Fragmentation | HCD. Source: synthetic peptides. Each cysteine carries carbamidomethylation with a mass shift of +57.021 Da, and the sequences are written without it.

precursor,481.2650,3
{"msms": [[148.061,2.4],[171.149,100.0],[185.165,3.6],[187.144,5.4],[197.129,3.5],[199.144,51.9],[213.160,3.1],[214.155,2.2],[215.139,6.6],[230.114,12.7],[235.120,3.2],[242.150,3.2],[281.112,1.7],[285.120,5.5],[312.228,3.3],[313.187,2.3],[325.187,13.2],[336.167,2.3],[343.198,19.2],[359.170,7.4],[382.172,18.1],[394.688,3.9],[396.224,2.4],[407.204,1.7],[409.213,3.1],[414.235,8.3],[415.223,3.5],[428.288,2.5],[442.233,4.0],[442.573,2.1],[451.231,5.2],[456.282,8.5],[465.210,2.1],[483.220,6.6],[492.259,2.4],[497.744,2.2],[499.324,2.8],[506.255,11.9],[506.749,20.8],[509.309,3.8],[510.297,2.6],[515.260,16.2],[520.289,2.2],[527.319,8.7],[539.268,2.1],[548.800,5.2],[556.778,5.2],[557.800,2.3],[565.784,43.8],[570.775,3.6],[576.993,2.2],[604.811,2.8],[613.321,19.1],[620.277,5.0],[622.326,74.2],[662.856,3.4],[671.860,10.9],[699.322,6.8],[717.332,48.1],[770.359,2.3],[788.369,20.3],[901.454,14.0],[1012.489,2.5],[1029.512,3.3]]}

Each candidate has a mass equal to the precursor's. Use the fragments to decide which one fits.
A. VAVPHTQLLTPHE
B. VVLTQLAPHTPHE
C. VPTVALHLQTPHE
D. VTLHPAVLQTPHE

Option: B; peptide: VVLTQLAPHTPHE.

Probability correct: 99%
Fragment matches: y1 at 148.06, a2 at 171.15, internal VL-28 at 185.17, internal LT-28 at 187.14, internal LT-18 at 197.13, b2 at 199.14, internal VL at 213.16, internal QL-28 at 214.16, internal LT at 215.14, internal TQ at 230.11, internal PH at 235.12, internal QL at 242.15, y2 at 285.12, b3 at 312.23, internal QLA at 313.19, internal LTQ-18 at 325.19, internal PHT at 336.17, internal LTQ at 343.20, y6^2 at 359.17, y3 at 382.17, y7^2 at 394.69, internal APHT at 407.20, internal TQLA at 414.24, y8^2 at 451.23, internal LTQL at 456.28, y4-18 at 465.21, y4 at 483.22, y9-18^2 at 506.26, y9-17^2 at 506.75, y9^2 at 515.26, y10-18^2 at 556.78, y10^2 at 565.78, y11-18^2 at 613.32, y5 at 620.28, y11^2 at 622.33, y12-18^2 at 662.86, y12^2 at 671.86, y6-18 at 699.32, y6 at 717.33, y7-18 at 770.36, y7 at 788.37, y8 at 901.45, y9-17 at 1012.49, y9 at 1029.51